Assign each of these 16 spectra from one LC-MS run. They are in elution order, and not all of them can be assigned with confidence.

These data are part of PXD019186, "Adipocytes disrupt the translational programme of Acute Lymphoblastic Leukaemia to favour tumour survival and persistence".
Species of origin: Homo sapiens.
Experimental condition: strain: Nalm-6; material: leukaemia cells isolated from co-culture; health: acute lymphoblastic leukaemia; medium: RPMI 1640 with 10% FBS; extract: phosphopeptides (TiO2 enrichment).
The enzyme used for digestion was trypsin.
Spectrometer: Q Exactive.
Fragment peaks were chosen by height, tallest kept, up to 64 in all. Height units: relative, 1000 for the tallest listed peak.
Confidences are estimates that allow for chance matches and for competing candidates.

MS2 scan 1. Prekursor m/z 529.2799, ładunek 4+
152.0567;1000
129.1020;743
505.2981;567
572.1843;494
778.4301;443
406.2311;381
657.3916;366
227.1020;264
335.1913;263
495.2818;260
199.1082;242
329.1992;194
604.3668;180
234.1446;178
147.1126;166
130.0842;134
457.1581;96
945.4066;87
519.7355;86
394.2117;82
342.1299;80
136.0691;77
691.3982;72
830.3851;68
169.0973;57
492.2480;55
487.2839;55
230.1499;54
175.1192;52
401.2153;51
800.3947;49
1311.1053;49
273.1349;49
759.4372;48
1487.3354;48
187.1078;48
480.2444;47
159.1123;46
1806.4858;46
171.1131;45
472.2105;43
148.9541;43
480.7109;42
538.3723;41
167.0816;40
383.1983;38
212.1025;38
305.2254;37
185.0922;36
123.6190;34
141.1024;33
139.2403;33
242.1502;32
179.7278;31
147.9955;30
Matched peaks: {"y1 +K": 147.1126, "y2 +S": 234.1446, "y3 +T": 335.1913, "y4 +A": 406.2311, "y5 +V": 505.2981, "y6 +V": 604.3668, "y7 +S": 691.3982, "y8 +S": 778.4301, "b2 +PE": 227.1020, "b3 +D": 342.1299, "b4 +D": 457.1581, "b5 +D": 572.1843, "y1-H2O": 129.1020, "y1-NH3": 130.0842, "y5-H2O": 487.2839, "a2": 199.1082, "int(PA-CO)": 141.1024, "int(SV-CO)": 159.1123, "int(PA)": 169.0973, "int(VA)": 171.1131, "int(SV)": 187.1078, "int(LQ)": 242.1502}
Match: PEDDDVKKPALQSSVVATSK
Est. probability: 99%
PTMs: none
Theoretical neutral mass: 2113.0903 Da
Protein: Pinin (PNN, Q9H307)
Residues: 102-121
Species: Homo sapiens
Cleavage: one end was not made by the enzyme
Residues the ladder does not order: P1-E2, V6-Q12

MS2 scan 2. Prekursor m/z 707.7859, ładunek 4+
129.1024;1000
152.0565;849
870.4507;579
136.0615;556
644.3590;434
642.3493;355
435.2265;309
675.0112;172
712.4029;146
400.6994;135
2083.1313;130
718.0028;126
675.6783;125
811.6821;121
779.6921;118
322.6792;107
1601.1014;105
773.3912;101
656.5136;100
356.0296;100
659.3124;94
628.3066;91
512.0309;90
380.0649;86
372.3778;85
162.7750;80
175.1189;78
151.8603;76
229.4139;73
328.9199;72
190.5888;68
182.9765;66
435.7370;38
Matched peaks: {"y1 +R": 175.1189, "y6": 644.3590, "y6^2": 322.6792, "y7 +E": 773.3912, "y8 +P": 870.4507, "y8^2": 435.7370}
Match: KAPSAS(+79.97)DSDS(+79.97)KADS(+79.97)DGAKPEPVAMAR
Est. probability: 5%
Next best: KAPSASDS(+79.97)DS(+79.97)KADS(+79.97)DGAKPEPVAMAR [5%]; KAPS(+79.97)ASDSDS(+79.97)KADS(+79.97)DGAKPEPVAMAR [5%]; KAPS(+79.97)ASDS(+79.97)DSKADS(+79.97)DGAKPEPVAMAR [5%]
The peaks do not settle the modification site.

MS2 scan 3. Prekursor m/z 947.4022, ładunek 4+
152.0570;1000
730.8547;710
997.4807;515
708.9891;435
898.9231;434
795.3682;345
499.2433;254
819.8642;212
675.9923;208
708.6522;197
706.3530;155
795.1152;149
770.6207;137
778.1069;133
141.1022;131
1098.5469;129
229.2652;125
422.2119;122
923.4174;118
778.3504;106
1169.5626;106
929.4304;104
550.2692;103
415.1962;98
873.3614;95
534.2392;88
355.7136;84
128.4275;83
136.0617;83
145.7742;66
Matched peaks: {"y8": 706.3530, "y9^2 +H": 422.2119, "y11 +PG": 997.4807, "y11^2": 499.2433, "y12 +T": 1098.5469, "y13 +A": 1169.5626, "y16^2 +PGH": 730.8547, "y22^3": 708.6522, "b3 +IWD": 415.1962, "b24^3": 873.3614, "y22^3 M+1": 708.9891}
Match: IWDPTPSHT(+79.97)PAGAAT(+79.97)PGRGDT(+79.97)PGHATPGHGGATSSAR
Est. probability: 10%
Next best: IWDPT(+79.97)PSHT(+79.97)PAGAATPGRGDT(+79.97)PGHATPGHGGATSSAR [10%]; IWDPT(+79.97)PSHTPAGAAT(+79.97)PGRGDT(+79.97)PGHATPGHGGATSSAR [10%]; IWDPT(+79.97)PSHT(+79.97)PAGAAT(+79.97)PGRGDTPGHATPGHGGATSSAR [5%]
The peaks do not settle the modification site.

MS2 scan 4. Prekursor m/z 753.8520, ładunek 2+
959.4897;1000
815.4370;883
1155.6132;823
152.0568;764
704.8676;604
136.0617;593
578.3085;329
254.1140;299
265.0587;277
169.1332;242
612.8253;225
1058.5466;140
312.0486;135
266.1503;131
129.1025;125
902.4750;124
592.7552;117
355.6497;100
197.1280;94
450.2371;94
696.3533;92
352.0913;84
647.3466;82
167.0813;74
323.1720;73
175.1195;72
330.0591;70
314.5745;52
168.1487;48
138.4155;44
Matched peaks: {"y1 +R": 175.1195, "y6": 647.3466, "y8 +PA": 815.4370, "y9 +S": 902.4750, "y10 +G": 959.4897, "y12 +PV": 1155.6132, "y12^2": 578.3085, "b2 +S(+79.97)P": 265.0587, "b3 +S": 352.0913, "y13-H2O^2": 612.8253, "b2-H3PO4": 167.0813, "b3-H3PO4": 254.1140, "b5-H3PO4": 450.2371, "precursor-H3PO4^2": 704.8676, "int(PV-CO)": 169.1332, "int(PV)": 197.1280}
Match: S(+79.97)PSPVGSPASVAQSR
Est. probability: 85%
Next best: SPS(+79.97)PVGSPASVAQSR [10%]
The peaks do not settle the modification site.
PTMs: phosphorylation on S1
Theoretical neutral mass: 1505.6875 Da
Protein: AT-rich interactive domain-containing protein 1A (ARID1A, O14497)
Residues: 696-710
Species: Homo sapiens
Cleavage: one end was not made by the enzyme
Residues the ladder does not order: S1-P2, P4-V5, P8-A9, S10-S14

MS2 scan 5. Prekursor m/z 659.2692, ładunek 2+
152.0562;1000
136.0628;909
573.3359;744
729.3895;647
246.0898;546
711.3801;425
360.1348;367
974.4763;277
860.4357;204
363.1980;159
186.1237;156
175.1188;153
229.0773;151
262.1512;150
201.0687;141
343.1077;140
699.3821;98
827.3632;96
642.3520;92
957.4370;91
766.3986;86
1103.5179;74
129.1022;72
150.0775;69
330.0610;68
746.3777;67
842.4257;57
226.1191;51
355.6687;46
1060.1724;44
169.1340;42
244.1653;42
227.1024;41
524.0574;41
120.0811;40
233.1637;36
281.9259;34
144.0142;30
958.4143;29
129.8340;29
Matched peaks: {"y1 +R": 175.1188, "y2 +S": 262.1512, "y3 +T": 363.1980, "y5 +PL": 573.3359, "y7 +SS(+79.97)": 827.3632, "y8 +M": 958.4143, "b2 +MN": 246.0898, "b3 +N": 360.1348, "y6-H3PO4": 642.3520, "y7-H3PO4": 729.3895, "y8-H3PO4": 860.4357, "y9-H3PO4": 974.4763, "b3-NH3": 343.1077}
Match: MNNMSS(+79.97)PLTSR
Est. probability: 95%
PTMs: phosphorylation on S6
Theoretical neutral mass: 1316.5254 Da
Protein: C-myc promoter-binding protein (DENND4A, Q7Z401)
Residues: 1212-1222
Species: Homo sapiens
Cleavage: one end was not made by the enzyme
Residues the ladder does not order: M1-N2, S5-S6, P7-L8

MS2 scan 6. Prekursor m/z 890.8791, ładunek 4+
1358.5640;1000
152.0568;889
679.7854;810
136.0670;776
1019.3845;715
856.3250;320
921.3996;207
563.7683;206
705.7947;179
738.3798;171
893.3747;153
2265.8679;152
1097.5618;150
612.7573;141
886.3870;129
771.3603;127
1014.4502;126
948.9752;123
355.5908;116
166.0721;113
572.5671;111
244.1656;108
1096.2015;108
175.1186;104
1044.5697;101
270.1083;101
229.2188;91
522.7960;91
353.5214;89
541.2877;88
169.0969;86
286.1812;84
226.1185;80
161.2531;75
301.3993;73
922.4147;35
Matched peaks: {"y1 +R": 175.1186, "y7": 771.3603, "y8 +D": 886.3870, "y9 +Q": 1014.4502, "y12 +PC(+57.02)S": 1358.5640, "y12^2": 679.7854, "y17^2": 893.3747, "b8": 856.3250, "b9 +Y": 1019.3845, "b9-H3PO4": 921.3996, "int(PA)": 169.0969, "int(PAG)": 226.1185, "int(PGN(+0.98))": 270.1083}
Match: RS(+79.97)SSDTAAYPAGTTAVGTPGN(+0.98)GTPC(+57.02)SQDTSFSSSR isolated at M+1
Est. probability: 60%

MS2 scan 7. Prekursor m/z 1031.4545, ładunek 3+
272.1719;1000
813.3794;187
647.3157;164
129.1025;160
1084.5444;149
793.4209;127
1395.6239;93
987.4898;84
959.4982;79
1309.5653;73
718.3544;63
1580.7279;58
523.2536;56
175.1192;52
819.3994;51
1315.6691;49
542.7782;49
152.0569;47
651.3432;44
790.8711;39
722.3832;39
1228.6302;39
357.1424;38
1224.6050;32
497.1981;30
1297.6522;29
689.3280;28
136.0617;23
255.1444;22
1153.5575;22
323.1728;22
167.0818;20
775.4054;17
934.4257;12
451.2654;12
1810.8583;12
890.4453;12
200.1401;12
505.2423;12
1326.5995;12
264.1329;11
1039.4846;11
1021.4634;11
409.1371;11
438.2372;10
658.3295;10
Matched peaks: {"y1 +R": 175.1192, "y2 +P": 272.1719, "y5 +PYD": 647.3157, "y6 +A": 718.3544, "y7 +T": 819.3994, "y8 +A": 890.4453, "y9 +P": 987.4898, "y10 +P": 1084.5444, "y10^2": 542.7782, "b8": 722.3832, "b9 +A": 793.4209, "b14": 1326.5995, "y2-NH3": 255.1444, "y11-H3PO4": 1153.5575, "y12-H3PO4": 1224.6050, "y16-H3PO4^2": 790.8711, "b9-H2O": 775.4054, "b11-H3PO4": 959.4982, "b14-H3PO4": 1228.6302, "b15-H3PO4": 1315.6691, "b15-H2O": 1395.6239, "int(AK)": 200.1401, "int(PGPA)": 323.1728, "int(PSGD)": 357.1424, "int(PPATA)": 438.2372, "int(PGPAEA)": 523.2536}
Match: AAKPGPAEAPS(+79.97)PTASPSGDAS(+79.97)PPATAPYDPR isolated at M+1
Est. probability: 90%
PTMs: phosphorylation on S11 and phosphorylation on S21
Theoretical neutral mass: 3090.3373 Da
Protein: Zinc finger CCCH domain-containing protein 4 (ZC3H4, Q9UPT8)
Residues: 1094-1124
Species: Homo sapiens
Residues the ladder does not order: A1-E8, P10-A14, S15-S21, P27-D29

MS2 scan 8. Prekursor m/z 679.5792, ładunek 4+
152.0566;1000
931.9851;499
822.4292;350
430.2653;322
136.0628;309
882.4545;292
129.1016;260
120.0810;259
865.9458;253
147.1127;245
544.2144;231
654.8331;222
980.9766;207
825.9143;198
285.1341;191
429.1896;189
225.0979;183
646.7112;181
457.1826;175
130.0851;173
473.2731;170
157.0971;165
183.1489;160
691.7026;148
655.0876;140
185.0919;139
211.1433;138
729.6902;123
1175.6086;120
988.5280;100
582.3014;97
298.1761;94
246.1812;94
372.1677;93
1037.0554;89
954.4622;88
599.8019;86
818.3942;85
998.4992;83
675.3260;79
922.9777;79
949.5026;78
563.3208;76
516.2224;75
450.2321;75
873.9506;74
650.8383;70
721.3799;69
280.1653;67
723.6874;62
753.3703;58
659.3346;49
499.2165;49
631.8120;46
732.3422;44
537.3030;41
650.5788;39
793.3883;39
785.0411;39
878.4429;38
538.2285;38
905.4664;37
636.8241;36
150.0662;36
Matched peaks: {"y1 +K": 147.1127, "y2 +V": 246.1812, "y4 +PS": 430.2653, "y8^2": 499.2165, "y17^2": 980.9766, "y20^3 +SPI": 753.3703, "b4": 457.1826, "b5 +S": 544.2144, "y1-H2O": 129.1016, "y1-NH3": 130.0851, "y8-H3PO4^2": 450.2321, "y15-H3PO4^2": 825.9143, "y16-H3PO4^2": 882.4545, "y17-H3PO4^2": 931.9851, "y18-H3PO4^2": 988.5280, "y19-H3PO4^2": 1037.0554, "a4": 429.1896, "a5": 516.2224, "precursor-H3PO4^4": 654.8331, "int(SPI-H2O)": 280.1653, "int(SPI)": 298.1761, "int(FHS)": 372.1677, "imm. F": 120.0810, "precursor-H3PO4^4 M+1": 655.0876}
Match: GDFHSPIVLGRPPNTEDRES(+79.97)PSVK isolated at M+1
Est. probability: 90%
PTMs: phosphorylation on S20
Theoretical neutral mass: 2713.2861 Da
Protein: Myocyte-specific enhancer factor 2A (MEF2A, Q02078)
Residues: 475-498
Species: Homo sapiens
Residues the ladder does not order: G1-H4, P6-I7, V8-E16, D17-S20, P21-S22

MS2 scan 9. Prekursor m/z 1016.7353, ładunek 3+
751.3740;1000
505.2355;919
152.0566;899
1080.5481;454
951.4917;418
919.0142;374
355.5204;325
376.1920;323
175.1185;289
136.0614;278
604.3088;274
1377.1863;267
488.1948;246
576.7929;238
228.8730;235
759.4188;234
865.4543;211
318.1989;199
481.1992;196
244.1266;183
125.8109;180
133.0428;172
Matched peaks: {"y1 +R": 175.1185, "y3 +NS": 376.1920, "y4 +E": 505.2355, "y5 +V": 604.3088, "y6 +F": 751.3740, "y8 +SL": 951.4917, "y9 +E": 1080.5481, "imm. C(cam)": 133.0428}
Match: DNSS(+79.97)IDKEDNQS(+79.97)VC(+57.02)SQESLFVENSR isolated at M+1
Est. probability: 20%
Next best: DNS(+79.97)SIDKEDNQS(+79.97)VC(+57.02)SQESLFVENSR isolated at M+1 [15%]; DNSS(+79.97)IDKEDNQSVC(+57.02)S(+79.97)QESLFVENSR isolated at M+1 [15%]; DNS(+79.97)SIDKEDNQSVC(+57.02)S(+79.97)QESLFVENSR isolated at M+1 [15%]
The peaks do not settle the modification site.

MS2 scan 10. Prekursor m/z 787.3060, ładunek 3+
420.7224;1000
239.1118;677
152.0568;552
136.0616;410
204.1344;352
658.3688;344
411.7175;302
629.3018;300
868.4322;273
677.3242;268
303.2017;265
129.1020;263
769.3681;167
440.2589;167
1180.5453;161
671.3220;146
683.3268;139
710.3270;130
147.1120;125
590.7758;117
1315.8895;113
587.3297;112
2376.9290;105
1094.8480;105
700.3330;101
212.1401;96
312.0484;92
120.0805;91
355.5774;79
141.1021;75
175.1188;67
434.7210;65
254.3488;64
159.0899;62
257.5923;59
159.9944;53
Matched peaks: {"y1 +K": 147.1120, "y2 +G": 204.1344, "y3 +V": 303.2017, "y4 +H": 440.2589, "y5 +F": 587.3297, "y6 +A": 658.3688, "b2 +HT": 239.1118, "b6": 629.3018, "b7 +A": 700.3330, "y1-H2O": 129.1020, "b8-H3PO4": 769.3681, "b9-H3PO4": 868.4322, "b9-H3PO4^2": 434.7210, "imm. F": 120.0805}
Match: HTFSGVAS(+79.97)VES(+79.97)SS(+79.97)GEAFHVGK
Est. probability: 35%
Next best: HTFSGVAS(+79.97)VES(+79.97)S(+79.97)SGEAFHVGK [30%]; HTFSGVAS(+79.97)VESS(+79.97)S(+79.97)GEAFHVGK [20%]; HTFSGVASVES(+79.97)S(+79.97)S(+79.97)GEAFHVGK [10%]
The peaks do not settle the modification site.
Protein: Alpha-2-HS-glycoprotein (AHSG, P12763)
Residues: 313-333
Species: Bos taurus

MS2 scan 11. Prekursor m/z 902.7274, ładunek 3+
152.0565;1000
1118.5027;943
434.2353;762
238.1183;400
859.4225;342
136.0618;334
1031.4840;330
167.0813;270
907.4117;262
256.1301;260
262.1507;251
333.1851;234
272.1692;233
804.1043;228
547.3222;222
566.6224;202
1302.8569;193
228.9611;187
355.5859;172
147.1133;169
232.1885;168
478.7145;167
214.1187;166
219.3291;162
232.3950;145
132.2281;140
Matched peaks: {"y2 +SR": 262.1507, "y3 +A": 333.1851, "y4 +T": 434.2353, "y5 +L": 547.3222, "b8": 907.4117, "y8-H3PO4": 859.4225, "y10-H3PO4": 1031.4840, "y11-H3PO4": 1118.5027, "int(PSA-H2O)": 238.1183, "int(PSA)": 256.1301}
Match: VTTEEFEAPMPSAVSGDDS(+79.97)QLTASR isolated at M+1
Est. probability: 90%
PTMs: phosphorylation on S19
Theoretical neutral mass: 2704.1575 Da
Protein: Biorientation of chromosomes in cell division protein 1-like 1 (BOD1L1, Q8NFC6)
Residues: 2110-2134
Species: Homo sapiens
Residues the ladder does not order: V1-A8, P9-Q20, S24-R25

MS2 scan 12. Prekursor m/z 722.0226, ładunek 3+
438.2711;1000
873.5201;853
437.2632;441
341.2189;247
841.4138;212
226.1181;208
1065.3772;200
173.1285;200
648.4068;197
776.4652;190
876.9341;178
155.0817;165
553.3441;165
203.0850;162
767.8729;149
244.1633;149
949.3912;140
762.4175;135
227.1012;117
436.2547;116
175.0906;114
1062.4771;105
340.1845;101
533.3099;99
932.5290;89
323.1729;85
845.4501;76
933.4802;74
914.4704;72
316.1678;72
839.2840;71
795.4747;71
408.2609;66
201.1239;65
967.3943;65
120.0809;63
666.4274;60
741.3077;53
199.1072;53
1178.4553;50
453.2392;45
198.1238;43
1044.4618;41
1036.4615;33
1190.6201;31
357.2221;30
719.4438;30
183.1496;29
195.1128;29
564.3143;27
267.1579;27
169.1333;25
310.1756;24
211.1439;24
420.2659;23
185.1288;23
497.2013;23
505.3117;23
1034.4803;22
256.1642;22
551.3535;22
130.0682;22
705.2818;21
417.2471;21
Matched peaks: {"y2 +PK": 244.1633, "y3 +P": 341.2189, "y4 +P": 438.2711, "y5 +L": 551.3535, "y6 +P": 648.4068, "y7 +A": 719.4438, "y8 +G": 776.4652, "y9 +P": 873.5201, "y9^2": 437.2632, "b8": 839.2840, "b10 +PE": 1065.3772, "b11 +L": 1178.4553, "b2-H2O": 155.0817, "b8-H3PO4": 741.3077, "b10-H3PO4": 967.3943, "int(LP-CO)": 183.1496, "int(PP)": 195.1128, "int(PE-CO)": 199.1072, "int(LP)": 211.1439, "int(PGA)": 226.1181, "int(PE)": 227.1012, "int(PGAP)": 323.1729, "int(PEL)": 340.1845, "int(PGAPL)": 436.2547, "int(PGAPLP)": 533.3099}
Match: ATGDTS(+79.97)PEPELLPGAPLPPPK
Est. probability: 75%
Next best: ATGDT(+79.97)SPEPELLPGAPLPPPK [15%]; AT(+79.97)GDTSPEPELLPGAPLPPPK [10%]
The peaks do not settle the modification site.
Protein: Eukaryotic translation initiation factor 3 subunit G (EIF3G, O75821)
Residues: 37-57
Species: Homo sapiens

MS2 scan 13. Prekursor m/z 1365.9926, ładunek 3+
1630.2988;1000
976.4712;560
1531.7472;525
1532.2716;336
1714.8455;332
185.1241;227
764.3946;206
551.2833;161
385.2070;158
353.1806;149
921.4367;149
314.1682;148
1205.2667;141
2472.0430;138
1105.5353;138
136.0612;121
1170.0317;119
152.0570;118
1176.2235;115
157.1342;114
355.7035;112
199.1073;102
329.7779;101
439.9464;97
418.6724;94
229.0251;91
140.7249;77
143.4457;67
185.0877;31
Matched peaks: {"y6": 764.3946, "y8 +PD": 976.4712, "y16^2": 921.4367, "b3 +LAE": 314.1682, "b4 +A": 385.2070, "y29-H3PO4^2": 1531.7472, "y33-H3PO4^2": 1714.8455, "b6-H2O": 551.2833, "a2": 157.1342, "int(PT)": 199.1073, "int(APSP)": 353.1806}
Match: LAEAPSPAPTPSPTPVEDLGPQTSTSPGRLS(+79.97)PDFAEELR isolated at M+1
Est. probability: 20%
Next best: LAEAPSPAPTPSPTPVEDLGPQTSTS(+79.97)PGRLSPDFAEELR isolated at M+1 [20%]; LAEAPSPAPTPSPT(+79.97)PVEDLGPQTSTSPGRLSPDFAEELR isolated at M+1 [5%]; LAEAPSPAPTPS(+79.97)PTPVEDLGPQTSTSPGRLSPDFAEELR isolated at M+1 [5%]
The peaks do not settle the modification site.

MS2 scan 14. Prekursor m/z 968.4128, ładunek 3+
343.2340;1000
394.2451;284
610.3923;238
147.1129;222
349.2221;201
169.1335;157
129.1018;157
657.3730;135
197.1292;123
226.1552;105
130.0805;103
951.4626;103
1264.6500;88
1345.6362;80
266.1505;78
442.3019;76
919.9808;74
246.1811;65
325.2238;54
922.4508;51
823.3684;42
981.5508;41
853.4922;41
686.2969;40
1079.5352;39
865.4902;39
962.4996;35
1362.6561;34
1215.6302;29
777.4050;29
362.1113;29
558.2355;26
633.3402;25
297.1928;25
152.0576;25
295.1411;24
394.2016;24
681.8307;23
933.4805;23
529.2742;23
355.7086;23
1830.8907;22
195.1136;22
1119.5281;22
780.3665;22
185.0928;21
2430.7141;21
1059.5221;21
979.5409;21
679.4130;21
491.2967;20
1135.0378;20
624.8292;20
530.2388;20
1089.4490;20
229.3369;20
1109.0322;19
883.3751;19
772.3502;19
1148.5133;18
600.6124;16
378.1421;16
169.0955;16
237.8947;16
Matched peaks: {"y1 +K": 147.1129, "y2 +V": 246.1811, "y3 +P": 343.2340, "y4 +V": 442.3019, "y6 +PA": 610.3923, "y12": 1362.6561, "y12^2": 681.8307, "b2 +KP": 226.1552, "b4 +PA": 394.2451, "b5 +P": 491.2967, "b9": 951.4626, "b10 +Q": 1079.5352, "y1-H2O": 129.1018, "y3-H2O": 325.2238, "y7-H3PO4": 679.4130, "y8-H3PO4": 865.4902, "y9-H3PO4": 979.5409, "y14-H3PO4^2": 780.3665, "b7-H3PO4": 657.3730, "b9-H3PO4": 853.4922, "b10-H3PO4": 981.5508, "int(PA)": 169.0955, "int(PV-CO)": 169.1335, "int(PS)": 185.0928, "int(PP)": 195.1136, "int(PV)": 197.1292, "int(PPA)": 266.1505, "int(PPS(+79.97))": 362.1113, "int(PPS(+79.97)PV)": 558.2355}
Match: KPPAPPS(+79.97)PVQS(+79.97)QS(+79.97)PSTNWS(+79.97)PAVPVK
Est. probability: 95%
PTMs: phosphorylation on S7, phosphorylation on S11, phosphorylation on S13 and phosphorylation on S19
Theoretical neutral mass: 2902.2146 Da
Protein: Serine/arginine repetitive matrix protein 1 (SRRM1, Q8IYB3)
Residues: 763-787
Species: Homo sapiens
Residues the ladder does not order: K1-P2, P3-A4, P6-V9, S11-S13, P14-S19, P20-A21

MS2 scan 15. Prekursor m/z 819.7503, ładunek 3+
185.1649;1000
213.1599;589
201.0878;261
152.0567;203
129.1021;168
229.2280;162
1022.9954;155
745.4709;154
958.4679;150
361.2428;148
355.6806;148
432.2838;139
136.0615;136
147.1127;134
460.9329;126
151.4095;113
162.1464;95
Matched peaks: {"y1 +K": 147.1127, "y3 +TL": 361.2428, "y4 +A": 432.2838, "y7 +VTL": 745.4709, "y17^2": 958.4679, "y18^2 +E": 1022.9954, "b2 +IV": 213.1599, "y1-H2O": 129.1021, "a2": 185.1649, "int(EA)": 201.0878}
Match: IVEAEAMNYEGS(+79.97)PIKVTLATLK
Est. probability: 70%
Next best: IVEAEAMNY(+79.97)EGSPIKVTLATLK [15%]
The peaks do not settle the modification site.
Protein: Nucleophosmin (NPM1, P06748)
Residues: 59-80
Species: Homo sapiens

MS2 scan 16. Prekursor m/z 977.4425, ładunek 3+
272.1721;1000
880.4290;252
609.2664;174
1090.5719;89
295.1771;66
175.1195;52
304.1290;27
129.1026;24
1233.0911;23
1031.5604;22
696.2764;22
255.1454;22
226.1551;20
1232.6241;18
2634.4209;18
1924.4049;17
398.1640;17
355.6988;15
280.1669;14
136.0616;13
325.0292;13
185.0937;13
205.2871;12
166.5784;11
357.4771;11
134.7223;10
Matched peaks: {"y1 +R": 175.1195, "y2 +P": 272.1721, "y10": 880.4290, "y12 +PL": 1090.5719, "y2-NH3": 255.1454, "b3-H3PO4": 304.1290, "b6-H3PO4": 696.2764, "int(PK)": 226.1551, "int(PGAGD)": 398.1640}
Match: SFS(+79.97)PKS(+79.97)PLELGEKLS(+79.97)PLPGGPGAGDPR
Est. probability: 40%
Next best: S(+79.97)FSPKS(+79.97)PLELGEKLS(+79.97)PLPGGPGAGDPR [15%]
The peaks do not settle the modification site.